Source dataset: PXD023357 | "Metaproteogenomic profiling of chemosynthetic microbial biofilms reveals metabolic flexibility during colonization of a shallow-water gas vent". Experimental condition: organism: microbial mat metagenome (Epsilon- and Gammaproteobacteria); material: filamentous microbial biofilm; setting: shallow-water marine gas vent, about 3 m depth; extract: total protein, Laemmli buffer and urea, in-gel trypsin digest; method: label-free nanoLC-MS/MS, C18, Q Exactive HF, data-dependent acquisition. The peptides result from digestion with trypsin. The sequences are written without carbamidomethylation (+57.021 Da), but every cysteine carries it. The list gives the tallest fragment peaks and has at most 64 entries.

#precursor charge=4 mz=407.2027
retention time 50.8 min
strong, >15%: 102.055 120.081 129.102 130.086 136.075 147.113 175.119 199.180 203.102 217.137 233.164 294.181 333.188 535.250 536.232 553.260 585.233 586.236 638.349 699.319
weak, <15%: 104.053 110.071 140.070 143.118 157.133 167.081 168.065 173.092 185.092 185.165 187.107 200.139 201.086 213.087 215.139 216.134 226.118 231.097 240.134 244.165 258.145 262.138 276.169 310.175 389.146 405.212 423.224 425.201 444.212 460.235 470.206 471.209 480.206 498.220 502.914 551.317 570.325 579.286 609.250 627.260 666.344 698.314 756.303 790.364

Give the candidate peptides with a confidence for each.
TEEEKEEISKEFK [very strong]

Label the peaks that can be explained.
- Imm-E, 102.055
- Imm-F, 120.081
- y1-H2O, 129.102
- y1-NH3, 130.086
- y1, 147.113
- a2, 203.102
- b2-H2O, 213.087
- b2, 231.097
- y2-H2O, 276.169
- y2, 294.181
- y3-H2O, 405.212
- y3, 423.224
- y4, 551.317
- y5, 638.349

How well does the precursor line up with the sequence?
From the calculated m/z, 407.2031, an error of -0.9 ppm follows.

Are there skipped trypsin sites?
2 left uncut: after K5 and K10.

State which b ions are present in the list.
b2.

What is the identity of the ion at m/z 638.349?
m/z 638.349 = y5; the last 5 residues (SKEFK), charge 1+.